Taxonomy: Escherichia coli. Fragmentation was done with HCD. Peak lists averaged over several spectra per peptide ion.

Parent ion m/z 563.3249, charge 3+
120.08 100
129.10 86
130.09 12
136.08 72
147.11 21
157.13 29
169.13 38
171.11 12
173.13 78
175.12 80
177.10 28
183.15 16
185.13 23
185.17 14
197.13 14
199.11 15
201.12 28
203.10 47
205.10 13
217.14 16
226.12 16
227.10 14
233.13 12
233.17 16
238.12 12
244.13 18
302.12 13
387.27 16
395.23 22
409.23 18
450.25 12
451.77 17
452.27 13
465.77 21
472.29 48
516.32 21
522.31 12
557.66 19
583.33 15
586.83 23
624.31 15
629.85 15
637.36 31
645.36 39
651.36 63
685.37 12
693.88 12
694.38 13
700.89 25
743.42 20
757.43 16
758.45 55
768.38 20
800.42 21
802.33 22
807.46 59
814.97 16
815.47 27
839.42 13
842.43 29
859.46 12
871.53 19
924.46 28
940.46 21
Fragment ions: 175.12 (y1 +R) | 387.27 (y3 +VL) | 516.32 (y4 +E) | 645.36 (y5 +E) | 758.45 (y6 +L) | 871.53 (y7 +L) | 409.23 (b7++) | 465.77 (b8++ +L) | 522.31 (b9++ +L) | 586.83 (b10++ +E) | 651.36 (b11++ +E) | 700.89 (b12++ +V) | 757.43 (b13++ +L) | 637.36 (b6-NH3) | 800.42 (b7-NH3) | 557.66 (p-NH3+++) | 136.08 (imm. Y)
Possible identities:
1. RRGVGQYLLEEVLR: 99%
Mods: none
Formula: C74H126N24O21
Matched intensity: 32%
Protein: PanD regulatory factor (panZ, P37613)
Species: Escherichia coli